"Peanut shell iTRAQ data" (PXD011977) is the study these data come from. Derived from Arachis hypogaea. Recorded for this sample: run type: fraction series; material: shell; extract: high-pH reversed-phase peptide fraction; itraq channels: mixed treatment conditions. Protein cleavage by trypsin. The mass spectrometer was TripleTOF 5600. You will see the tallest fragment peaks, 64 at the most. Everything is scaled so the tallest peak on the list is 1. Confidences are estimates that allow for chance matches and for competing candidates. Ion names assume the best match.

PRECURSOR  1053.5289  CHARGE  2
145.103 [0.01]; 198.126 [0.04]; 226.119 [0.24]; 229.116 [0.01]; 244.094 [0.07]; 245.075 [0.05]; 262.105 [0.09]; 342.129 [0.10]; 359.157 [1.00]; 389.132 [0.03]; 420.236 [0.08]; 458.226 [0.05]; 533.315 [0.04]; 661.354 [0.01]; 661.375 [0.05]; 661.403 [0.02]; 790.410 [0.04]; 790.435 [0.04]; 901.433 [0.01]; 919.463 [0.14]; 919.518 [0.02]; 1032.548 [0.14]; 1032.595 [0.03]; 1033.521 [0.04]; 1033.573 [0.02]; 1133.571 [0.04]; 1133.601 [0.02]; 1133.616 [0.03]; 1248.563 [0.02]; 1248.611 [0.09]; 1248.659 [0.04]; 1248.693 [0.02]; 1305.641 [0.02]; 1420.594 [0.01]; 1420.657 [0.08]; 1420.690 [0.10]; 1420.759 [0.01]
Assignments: y2 +QD (262.105), y3 +P (359.157), y4 +V (458.226), b1 +(itraq8)-D (420.236), b2 +L (533.315), b3 +Q (661.375), b4 +E (790.435), b5 +E (919.463), b6 +I (1032.548), b7 +T (1133.601), b8 +D (1248.611), b9 +G (1305.641), b10 +D (1420.690), y2-18 (244.094), y2-17 (245.075), y3-17 (342.129), PQ internal (226.119), VE internal (229.116), TDGD internal (389.132)
Candidate: (itraq8)-DLQEEITDGDVEVPQD [99%]
Precursor mass error: +22.7 ppm; Matched intensity: 83%; Backbone bonds with an ion: 13 of 15; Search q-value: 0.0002; Protein match: 60S ribosomal protein L12 (Ahy_A03g016877, A0A445E4L8); Residues: 151-166; Stretches of unproven order: V11-E12, Q15-D16